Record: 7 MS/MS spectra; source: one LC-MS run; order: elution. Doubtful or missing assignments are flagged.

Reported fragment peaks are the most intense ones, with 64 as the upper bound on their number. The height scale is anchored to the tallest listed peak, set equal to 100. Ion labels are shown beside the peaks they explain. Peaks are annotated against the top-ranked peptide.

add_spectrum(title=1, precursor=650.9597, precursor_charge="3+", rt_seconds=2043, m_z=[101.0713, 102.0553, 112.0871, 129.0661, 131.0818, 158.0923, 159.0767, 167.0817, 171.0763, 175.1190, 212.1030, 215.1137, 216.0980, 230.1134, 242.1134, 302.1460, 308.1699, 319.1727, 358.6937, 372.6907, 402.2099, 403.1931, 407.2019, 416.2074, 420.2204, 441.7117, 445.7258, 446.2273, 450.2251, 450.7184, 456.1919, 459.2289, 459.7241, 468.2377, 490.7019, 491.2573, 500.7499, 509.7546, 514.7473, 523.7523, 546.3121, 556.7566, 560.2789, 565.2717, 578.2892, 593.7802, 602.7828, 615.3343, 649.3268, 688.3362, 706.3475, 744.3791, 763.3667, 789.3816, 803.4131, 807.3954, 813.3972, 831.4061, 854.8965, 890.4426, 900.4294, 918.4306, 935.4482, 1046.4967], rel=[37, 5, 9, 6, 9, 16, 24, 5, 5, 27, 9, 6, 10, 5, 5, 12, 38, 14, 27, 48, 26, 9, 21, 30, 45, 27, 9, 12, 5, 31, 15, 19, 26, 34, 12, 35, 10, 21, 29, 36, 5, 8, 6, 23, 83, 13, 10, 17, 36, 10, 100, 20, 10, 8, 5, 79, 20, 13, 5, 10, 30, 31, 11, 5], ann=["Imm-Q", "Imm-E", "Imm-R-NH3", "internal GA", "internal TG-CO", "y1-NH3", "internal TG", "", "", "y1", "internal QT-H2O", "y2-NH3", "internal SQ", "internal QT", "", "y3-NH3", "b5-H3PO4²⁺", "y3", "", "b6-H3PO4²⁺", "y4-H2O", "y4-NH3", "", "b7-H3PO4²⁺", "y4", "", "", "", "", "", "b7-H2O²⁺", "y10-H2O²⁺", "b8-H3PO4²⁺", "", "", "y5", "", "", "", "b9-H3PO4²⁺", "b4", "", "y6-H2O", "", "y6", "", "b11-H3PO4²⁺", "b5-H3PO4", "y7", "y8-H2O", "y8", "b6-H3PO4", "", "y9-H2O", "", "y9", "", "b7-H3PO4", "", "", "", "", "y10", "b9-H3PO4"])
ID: [iTRAQ4plex]-SRTGS[Phospho]ESSQTGASATSGR
How sure: 95%
Also possible: -
Share of listed intensity explained: 69%
Cleavages seen: 10 of 17
Protein: Eukaryotic translation initiation factor 4B (Eif4b, Q8BGD9)
Taxon: Mus musculus

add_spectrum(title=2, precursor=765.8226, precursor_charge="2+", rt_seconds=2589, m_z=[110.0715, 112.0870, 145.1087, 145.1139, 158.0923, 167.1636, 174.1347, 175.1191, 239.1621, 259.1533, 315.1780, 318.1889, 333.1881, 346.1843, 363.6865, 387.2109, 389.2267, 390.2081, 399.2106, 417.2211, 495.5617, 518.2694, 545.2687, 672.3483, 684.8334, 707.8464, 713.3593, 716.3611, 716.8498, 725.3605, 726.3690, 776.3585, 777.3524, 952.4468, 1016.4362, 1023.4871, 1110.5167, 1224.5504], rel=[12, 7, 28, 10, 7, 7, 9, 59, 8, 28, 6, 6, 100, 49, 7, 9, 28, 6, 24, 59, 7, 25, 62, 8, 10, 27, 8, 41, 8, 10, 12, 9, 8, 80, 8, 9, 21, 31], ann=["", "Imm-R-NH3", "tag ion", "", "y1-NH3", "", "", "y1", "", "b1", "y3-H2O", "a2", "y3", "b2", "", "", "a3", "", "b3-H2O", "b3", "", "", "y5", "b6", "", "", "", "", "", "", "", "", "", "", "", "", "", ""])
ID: [iTRAQ4plex]-NSAPASM[Oxidation]S[Phospho]PDGTR
How sure: 95%
Also possible: -
Share of listed intensity explained: 55%
Cleavages seen: 7 of 12
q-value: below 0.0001
Protein: Dedicator of cytokinesis protein 4 (Dock4, P59764)
Taxon: Mus musculus

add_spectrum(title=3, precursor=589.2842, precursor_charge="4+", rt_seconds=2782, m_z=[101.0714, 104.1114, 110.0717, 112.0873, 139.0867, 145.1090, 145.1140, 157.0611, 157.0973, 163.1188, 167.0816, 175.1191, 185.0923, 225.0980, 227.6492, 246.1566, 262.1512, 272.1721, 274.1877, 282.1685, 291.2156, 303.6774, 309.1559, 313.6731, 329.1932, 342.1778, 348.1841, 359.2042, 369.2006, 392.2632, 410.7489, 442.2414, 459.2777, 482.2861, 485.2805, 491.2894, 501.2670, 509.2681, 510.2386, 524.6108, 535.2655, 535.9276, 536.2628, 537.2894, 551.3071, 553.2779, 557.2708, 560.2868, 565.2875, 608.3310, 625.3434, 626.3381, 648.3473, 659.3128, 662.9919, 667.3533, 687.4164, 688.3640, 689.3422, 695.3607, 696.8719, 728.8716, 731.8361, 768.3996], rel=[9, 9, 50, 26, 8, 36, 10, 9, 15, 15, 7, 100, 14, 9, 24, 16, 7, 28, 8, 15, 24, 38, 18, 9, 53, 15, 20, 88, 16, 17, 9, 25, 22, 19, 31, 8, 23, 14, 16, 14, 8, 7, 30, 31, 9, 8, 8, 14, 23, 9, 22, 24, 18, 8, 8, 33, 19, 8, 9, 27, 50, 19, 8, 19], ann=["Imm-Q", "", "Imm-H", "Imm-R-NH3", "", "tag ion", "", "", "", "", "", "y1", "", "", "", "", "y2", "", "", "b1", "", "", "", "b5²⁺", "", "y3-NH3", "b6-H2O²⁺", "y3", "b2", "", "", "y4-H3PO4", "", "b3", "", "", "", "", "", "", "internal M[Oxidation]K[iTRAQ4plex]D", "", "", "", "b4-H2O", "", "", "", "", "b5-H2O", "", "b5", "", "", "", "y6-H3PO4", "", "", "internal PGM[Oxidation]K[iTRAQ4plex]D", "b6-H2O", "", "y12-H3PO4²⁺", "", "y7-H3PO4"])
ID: [iTRAQ4plex]-HSLSGSSPGM[Oxidation]K[iTRAQ4plex]DTPQT[Phospho]PSR
How sure: 98%
Also possible: -
Share of listed intensity explained: 45%
Cleavages seen: 7 of 18
Protein: Serine/arginine repetitive matrix protein 2 (Srrm2, Q8BTI8)
Taxon: Mus musculus

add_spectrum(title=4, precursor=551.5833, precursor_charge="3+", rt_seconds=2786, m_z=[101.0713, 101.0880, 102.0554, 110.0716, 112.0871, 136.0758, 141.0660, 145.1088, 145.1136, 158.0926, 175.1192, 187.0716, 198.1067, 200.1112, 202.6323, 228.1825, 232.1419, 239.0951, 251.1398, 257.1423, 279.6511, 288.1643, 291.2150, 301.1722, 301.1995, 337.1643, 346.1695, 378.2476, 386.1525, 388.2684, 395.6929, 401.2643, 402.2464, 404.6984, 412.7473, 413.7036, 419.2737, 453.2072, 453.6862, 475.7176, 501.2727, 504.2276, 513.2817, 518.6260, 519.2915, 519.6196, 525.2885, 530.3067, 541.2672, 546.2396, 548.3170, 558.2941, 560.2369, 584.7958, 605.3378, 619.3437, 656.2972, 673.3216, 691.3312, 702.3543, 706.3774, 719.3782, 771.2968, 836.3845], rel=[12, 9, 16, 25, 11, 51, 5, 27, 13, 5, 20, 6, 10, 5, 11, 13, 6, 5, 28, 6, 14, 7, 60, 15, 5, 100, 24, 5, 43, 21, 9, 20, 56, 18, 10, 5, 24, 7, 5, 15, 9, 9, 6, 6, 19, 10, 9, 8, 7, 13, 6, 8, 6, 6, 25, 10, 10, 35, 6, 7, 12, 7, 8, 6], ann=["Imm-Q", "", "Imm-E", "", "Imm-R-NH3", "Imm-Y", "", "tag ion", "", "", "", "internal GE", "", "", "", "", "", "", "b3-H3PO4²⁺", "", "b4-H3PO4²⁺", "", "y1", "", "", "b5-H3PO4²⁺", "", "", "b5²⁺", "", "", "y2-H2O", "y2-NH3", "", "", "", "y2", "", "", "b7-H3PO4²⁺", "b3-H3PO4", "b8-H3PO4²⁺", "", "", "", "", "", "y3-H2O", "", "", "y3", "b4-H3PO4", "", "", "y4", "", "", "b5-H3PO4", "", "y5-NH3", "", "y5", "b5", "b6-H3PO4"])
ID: [iTRAQ4plex]-RMS[Phospho]GDYNGEQK[iTRAQ4plex]
How sure: 99%
Also possible: -
Share of listed intensity explained: 61%
Cleavages seen: 6 of 10
Protein: Inactive phospholipase C-like protein 1 (Plcl1, Q3USB7)
Taxon: Mus musculus

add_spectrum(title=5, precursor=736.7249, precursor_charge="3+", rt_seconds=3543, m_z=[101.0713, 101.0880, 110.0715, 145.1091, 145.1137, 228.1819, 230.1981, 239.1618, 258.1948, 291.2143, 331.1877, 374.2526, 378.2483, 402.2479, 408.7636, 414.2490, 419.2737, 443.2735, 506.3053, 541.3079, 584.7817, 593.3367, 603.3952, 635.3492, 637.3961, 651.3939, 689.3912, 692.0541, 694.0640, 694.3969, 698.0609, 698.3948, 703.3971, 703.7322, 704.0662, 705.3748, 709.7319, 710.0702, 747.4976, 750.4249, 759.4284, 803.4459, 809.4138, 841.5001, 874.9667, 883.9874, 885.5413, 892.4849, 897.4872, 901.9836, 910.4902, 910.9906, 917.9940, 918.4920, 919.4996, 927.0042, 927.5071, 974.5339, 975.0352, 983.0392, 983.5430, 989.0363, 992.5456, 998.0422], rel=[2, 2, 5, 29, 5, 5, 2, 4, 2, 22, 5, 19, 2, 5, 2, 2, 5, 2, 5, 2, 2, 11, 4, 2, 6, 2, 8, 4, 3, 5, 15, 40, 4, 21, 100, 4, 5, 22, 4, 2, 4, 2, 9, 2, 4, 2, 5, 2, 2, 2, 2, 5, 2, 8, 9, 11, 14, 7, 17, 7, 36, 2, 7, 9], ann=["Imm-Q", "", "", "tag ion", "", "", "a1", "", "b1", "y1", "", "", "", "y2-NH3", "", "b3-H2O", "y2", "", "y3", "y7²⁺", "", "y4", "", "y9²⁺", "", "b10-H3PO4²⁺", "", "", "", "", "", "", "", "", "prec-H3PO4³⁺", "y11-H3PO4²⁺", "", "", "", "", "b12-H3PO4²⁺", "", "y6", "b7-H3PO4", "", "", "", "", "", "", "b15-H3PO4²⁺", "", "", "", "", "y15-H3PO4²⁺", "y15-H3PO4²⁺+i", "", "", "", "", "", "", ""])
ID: [iTRAQ4plex]-LSSLRAS[Phospho]TSK[iTRAQ4plex]SESSQK[iTRAQ4plex]
How sure: 35%
Also possible: [iTRAQ4plex]-LS[Phospho]SLRASTSK[iTRAQ4plex]SESSQK[iTRAQ4plex], probability 35%; [iTRAQ4plex]-LSS[Phospho]LRASTSK[iTRAQ4plex]SESSQK[iTRAQ4plex], probability 20%; [iTRAQ4plex]-LSSLRASTS[Phospho]K[iTRAQ4plex]SESSQK[iTRAQ4plex], probability 5%
Protein: Small ribosomal subunit protein eS6 (Rps6, P62754)
Taxon: Mus musculus

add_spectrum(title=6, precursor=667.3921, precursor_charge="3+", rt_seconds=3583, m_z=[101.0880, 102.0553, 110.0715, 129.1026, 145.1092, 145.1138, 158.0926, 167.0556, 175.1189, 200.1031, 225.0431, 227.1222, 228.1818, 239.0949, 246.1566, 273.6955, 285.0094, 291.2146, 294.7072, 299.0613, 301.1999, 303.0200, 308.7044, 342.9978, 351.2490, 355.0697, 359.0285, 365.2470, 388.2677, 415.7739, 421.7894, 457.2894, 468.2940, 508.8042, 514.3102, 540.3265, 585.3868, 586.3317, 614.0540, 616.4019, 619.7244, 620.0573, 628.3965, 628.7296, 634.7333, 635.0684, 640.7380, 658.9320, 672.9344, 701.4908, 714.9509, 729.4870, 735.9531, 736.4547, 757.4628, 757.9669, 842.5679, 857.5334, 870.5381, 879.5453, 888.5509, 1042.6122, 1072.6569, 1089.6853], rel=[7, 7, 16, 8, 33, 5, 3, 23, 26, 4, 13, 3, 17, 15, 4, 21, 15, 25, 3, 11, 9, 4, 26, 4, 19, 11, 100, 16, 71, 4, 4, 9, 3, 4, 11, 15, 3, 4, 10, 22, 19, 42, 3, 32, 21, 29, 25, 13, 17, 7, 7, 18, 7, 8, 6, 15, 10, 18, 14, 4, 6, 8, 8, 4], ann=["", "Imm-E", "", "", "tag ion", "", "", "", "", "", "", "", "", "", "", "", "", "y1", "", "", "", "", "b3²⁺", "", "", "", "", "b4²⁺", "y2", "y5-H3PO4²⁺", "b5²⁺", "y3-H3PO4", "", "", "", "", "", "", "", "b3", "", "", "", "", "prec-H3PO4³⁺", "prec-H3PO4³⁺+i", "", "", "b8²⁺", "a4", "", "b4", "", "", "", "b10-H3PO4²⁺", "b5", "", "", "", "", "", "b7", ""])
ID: [iTRAQ4plex]-K[iTRAQ4plex]AQIITEK[iTRAQ4plex]TS[Phospho]PK[iTRAQ4plex]
How sure: 95%
Also possible: -
Share of listed intensity explained: 36%
Cleavages seen: 7 of 11
Protein: Reticulon-4 (Rtn4, Q99P72)
Taxon: Mus musculus

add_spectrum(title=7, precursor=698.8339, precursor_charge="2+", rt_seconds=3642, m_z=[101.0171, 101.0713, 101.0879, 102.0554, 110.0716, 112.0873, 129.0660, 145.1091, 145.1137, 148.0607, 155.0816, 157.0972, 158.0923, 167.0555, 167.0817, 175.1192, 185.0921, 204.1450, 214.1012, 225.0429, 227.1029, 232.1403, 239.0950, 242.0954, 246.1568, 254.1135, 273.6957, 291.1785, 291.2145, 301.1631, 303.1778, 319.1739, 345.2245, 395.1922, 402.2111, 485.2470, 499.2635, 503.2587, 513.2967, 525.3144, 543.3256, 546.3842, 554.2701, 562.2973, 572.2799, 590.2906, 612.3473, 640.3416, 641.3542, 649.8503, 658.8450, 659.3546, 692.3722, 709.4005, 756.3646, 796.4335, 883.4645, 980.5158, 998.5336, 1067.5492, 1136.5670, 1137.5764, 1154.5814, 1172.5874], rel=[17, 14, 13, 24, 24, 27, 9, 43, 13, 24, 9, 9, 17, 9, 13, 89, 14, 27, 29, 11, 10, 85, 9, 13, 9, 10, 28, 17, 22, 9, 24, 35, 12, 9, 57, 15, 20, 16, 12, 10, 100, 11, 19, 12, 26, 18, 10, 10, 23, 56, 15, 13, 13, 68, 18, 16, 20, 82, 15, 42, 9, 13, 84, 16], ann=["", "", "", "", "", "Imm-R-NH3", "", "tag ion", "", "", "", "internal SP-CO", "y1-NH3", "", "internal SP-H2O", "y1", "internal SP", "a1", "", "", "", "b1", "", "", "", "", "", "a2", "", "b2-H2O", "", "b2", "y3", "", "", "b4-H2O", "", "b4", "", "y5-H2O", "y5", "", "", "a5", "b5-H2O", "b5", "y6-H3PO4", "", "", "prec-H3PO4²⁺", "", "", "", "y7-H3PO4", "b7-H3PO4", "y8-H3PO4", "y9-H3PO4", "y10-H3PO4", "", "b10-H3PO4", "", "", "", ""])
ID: [iTRAQ4plex]-SSPSSPS[Phospho]PTLGR
How sure: 99%
Also possible: -
Share of listed intensity explained: 58%
Cleavages seen: 7 of 11
Protein: Transmembrane protein 245 (Tmem245, B1AZA5)
Taxon: Mus musculus

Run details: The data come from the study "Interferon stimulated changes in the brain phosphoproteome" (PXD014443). organism=Mus musculus. Conditions of this sample: material: primary astrocytes; extract: singly phosphorylated peptides; fraction: 2. The proteins had been digested by trypsin. Run on Q Exactive.